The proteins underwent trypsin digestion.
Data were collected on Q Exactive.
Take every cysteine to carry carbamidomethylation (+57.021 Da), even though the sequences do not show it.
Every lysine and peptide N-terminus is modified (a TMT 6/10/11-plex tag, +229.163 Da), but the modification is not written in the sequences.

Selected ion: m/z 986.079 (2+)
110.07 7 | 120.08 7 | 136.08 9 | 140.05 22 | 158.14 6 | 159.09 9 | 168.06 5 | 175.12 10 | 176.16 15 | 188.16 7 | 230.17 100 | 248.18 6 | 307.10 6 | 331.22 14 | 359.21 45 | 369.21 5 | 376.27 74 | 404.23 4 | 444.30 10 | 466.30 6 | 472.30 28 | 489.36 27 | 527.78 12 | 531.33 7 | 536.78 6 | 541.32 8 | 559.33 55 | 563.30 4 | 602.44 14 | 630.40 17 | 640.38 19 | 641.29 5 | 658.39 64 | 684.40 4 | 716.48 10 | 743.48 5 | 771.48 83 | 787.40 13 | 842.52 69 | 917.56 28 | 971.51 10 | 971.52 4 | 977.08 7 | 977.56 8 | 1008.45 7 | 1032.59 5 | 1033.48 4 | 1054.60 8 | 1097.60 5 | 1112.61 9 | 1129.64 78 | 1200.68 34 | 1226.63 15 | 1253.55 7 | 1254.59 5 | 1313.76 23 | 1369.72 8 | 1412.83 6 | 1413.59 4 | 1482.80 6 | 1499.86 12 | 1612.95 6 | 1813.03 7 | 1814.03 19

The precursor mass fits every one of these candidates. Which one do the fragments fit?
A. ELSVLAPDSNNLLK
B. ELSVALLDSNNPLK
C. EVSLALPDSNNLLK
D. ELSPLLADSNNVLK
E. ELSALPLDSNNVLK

Answer A: ELSVLAPDSNNLLK.

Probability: 99%
Explained peaks:
m/z 376.27: y1
m/z 489.36: y2
m/z 602.44: y3
m/z 716.48: y4
m/z 917.56: y6
m/z 1032.59: y7
m/z 1129.64: y8
m/z 1200.68: y9
m/z 1313.76: y10
m/z 1412.83: y11
m/z 1499.86: y12
m/z 1612.95: y13
m/z 359.21: b1
m/z 472.30: b2
m/z 559.33: b3
m/z 658.39: b4
m/z 771.48: b5
m/z 842.52: b6
m/z 1054.60: b8
m/z 1369.72: b11
m/z 1482.80: b12
m/z 1112.61: y8-NH3
m/z 541.32: b3-H2O
m/z 640.38: b4-H2O
m/z 331.22: a1
m/z 444.30: a2
m/z 531.33: a3
m/z 630.40: a4
m/z 743.48: a5
m/z 977.56: parent-NH3++
m/z 641.29: internal PDSNNL
m/z 230.17: cleaved tag